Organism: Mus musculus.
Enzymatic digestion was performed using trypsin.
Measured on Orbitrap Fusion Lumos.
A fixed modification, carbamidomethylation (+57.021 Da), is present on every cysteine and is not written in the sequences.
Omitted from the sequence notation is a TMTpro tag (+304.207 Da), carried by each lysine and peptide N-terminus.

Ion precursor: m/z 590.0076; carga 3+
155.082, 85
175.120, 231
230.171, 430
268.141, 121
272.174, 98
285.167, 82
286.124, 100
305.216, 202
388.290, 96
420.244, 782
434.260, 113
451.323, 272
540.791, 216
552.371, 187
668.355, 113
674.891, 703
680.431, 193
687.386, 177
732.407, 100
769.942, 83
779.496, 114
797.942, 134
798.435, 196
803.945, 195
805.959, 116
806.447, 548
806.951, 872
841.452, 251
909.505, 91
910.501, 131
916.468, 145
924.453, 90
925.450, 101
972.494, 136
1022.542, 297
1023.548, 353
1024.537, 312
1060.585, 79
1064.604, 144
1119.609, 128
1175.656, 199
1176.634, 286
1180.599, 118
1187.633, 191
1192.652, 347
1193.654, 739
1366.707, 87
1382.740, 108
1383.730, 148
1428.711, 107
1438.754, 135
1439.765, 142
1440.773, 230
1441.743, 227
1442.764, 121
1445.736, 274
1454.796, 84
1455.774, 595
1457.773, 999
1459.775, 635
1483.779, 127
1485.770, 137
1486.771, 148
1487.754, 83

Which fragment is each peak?
305.22 is cleaved tag, 420.24 is b(1)+, 451.32 is y(1)+, 552.37 is y(2)+, 674.89 is y(9)++, 680.43 is y(3)+, 779.50 is y(4)+, 841.45 is b(5)-NH3+, 972.49 is b(6)-NH3+

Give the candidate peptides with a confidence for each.
1. DQRPGMVQTK (0.99)

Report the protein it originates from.
Receptor-type tyrosine-protein phosphatase N2 (Ptprn2, P80560), residues 969 to 978.